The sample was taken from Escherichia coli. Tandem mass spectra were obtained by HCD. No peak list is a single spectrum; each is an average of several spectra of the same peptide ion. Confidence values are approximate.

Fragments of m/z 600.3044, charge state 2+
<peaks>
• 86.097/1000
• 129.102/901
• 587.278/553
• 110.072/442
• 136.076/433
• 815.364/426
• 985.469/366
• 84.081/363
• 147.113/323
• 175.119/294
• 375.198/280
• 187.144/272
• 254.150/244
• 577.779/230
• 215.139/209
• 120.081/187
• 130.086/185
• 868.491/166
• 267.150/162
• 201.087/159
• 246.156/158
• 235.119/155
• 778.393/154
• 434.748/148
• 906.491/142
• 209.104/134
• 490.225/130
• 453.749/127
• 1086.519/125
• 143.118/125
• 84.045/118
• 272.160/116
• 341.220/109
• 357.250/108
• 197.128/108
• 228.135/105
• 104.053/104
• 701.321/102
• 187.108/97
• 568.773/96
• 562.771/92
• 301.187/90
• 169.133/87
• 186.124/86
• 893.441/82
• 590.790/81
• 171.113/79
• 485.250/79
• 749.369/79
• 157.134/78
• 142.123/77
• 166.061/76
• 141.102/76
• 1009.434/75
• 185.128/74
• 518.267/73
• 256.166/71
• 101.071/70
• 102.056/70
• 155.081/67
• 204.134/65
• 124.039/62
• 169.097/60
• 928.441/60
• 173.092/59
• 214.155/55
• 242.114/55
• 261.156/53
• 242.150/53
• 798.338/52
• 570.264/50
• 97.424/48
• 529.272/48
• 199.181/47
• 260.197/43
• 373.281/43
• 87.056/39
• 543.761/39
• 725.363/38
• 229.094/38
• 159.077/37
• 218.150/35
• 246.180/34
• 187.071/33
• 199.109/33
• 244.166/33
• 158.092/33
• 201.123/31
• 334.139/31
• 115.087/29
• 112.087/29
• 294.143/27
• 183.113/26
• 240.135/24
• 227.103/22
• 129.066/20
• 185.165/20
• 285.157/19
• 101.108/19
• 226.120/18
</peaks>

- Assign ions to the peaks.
  175.119 [y1 +R] | 246.156 [y2 +A] | 375.198 [y3 +E] | 490.225 [y4 +N[Deamidated]] | 587.278 [y5 +P] | 294.143 [y5^2] | 701.321 [y6 +N] | 815.364 [y7 +N] | 928.441 [y8 +I] | 985.469 [y9 +G] | 1086.519 [y10 +T] | 543.761 [y10^2] | 215.139 [b2 +IT] | 272.160 [b3 +G] | 158.092 [y1-NH3] | 798.338 [y7-NH3] | 197.128 [b2-H2O] | 254.150 [b3-H2O] | 187.144 [a2] | 244.166 [a3] | 285.157 [int(GIN)] | 84.045 [imm E-H2O] | 86.097 [imm L/I] | 87.056 [imm N] | 102.056 [imm E] | 112.087 [imm R-NH3]

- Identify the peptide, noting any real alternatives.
  ITGINNPN[Deamidated]EAR
Reliability: 0.99

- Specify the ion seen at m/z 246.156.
  Identity of m/z 246.156: y2 - the last 2 residues (AR), charge 1+.